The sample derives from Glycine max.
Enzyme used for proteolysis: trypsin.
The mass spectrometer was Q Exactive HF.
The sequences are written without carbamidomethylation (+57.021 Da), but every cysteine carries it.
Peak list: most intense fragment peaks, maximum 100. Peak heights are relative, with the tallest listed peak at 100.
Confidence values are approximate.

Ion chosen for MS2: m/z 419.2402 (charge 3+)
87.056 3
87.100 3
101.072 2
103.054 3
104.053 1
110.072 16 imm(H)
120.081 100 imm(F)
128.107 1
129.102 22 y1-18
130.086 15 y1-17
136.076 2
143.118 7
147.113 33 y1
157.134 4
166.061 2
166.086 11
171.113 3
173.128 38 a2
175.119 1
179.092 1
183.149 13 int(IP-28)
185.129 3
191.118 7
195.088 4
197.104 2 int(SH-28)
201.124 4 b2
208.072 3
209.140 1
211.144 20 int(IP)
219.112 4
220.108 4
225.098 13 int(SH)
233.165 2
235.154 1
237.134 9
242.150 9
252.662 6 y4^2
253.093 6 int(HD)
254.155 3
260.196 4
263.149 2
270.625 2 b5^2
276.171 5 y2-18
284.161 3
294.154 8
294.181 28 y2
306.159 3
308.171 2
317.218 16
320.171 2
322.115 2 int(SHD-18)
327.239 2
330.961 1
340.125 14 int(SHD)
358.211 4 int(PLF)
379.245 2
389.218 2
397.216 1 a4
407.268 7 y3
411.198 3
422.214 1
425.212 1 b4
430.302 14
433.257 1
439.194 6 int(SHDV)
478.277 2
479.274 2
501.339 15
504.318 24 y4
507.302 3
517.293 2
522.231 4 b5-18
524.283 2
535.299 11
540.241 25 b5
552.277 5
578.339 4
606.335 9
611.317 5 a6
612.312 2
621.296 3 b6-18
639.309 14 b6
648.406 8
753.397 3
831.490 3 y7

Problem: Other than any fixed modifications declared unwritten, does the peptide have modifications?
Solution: None.

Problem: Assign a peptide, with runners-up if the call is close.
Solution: SLSHDVIPLFK [99%]
Likely interfering peptide: VHGLAGAFALGIK (3+, m/z 418.58): b2 237.134, y2 260.196, b3 294.154, y3 317.218, y4 430.302, b5 478.277, y5 501.339, b6 535.299, b7 606.335, y6 648.406